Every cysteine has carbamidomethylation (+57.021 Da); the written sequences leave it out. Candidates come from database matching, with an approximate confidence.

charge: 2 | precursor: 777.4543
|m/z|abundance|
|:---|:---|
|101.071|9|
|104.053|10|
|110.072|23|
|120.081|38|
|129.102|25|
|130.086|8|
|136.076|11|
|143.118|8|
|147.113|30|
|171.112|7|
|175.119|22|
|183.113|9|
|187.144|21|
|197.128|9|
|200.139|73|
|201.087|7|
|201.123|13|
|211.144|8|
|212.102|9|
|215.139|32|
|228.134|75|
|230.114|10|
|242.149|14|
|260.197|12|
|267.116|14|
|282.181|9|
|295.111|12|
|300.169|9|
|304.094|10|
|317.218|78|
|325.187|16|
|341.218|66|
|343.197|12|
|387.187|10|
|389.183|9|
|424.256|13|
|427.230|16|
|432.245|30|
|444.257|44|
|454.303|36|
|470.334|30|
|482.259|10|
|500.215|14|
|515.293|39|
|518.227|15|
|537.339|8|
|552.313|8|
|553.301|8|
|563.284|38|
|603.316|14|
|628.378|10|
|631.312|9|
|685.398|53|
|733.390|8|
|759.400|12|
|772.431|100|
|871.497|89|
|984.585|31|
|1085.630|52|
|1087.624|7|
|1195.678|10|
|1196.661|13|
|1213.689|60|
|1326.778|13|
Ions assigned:
175.12	y1 +R
444.26	y4 +PAT
515.29	y5 +A
628.38	y6 +I
685.40	y7 +G
772.43	y8 +S
871.50	y9 +V
984.59	y10 +L
1085.63	y11 +T
1213.69	y12 +Q
1326.78	y13 +I
228.13	b2 +NL
341.22	b3 +I
427.23	y4-NH3
1195.68	y12-H2O
1196.66	y12-NH3
552.31	b5-H2O
553.30	b5-NH3
200.14	a2
143.12	int GI-CO
171.11	int GI
187.14	int TL-CO
197.13	int TL-H2O
212.10	int QT-H2O
215.14	int TL
230.11	int QT
242.15	int IQ
282.18	int IAP
325.19	int IQT-H2O
343.20	int IQT
101.07	imm(Q)
Top candidate: NLIQTLVSGIAPATR, probability 99%
Modified residues: none | Molecular formula: C68H120N20O21 | Calculated mass: 1552.8937 Da | Cleavages seen: 11 of 14 | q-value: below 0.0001 | Organism: Homo sapiens | Precursor neutral mass: 1552.894 Da | Order not shown by the fragments: N1-L2, P12-T14

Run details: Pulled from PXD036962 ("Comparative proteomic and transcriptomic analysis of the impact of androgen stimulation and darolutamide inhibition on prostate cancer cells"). This sample is of Homo sapiens origin. Androgen-sensitive VCaP prostate cancer cells were stimulated with the synthetic androgen R1881 and treated with the AR antagonist darolutamide, and profiled by label-free proteomics at two time points. The study compares protein responses with transcript responses to androgen stimulation and AR inhibition. Recorded for this sample: strain: VCaP; material: prostate cancer cell line. Cleaved with trypsin. Instrument = Q Exactive Plus; fragmentation = HCD.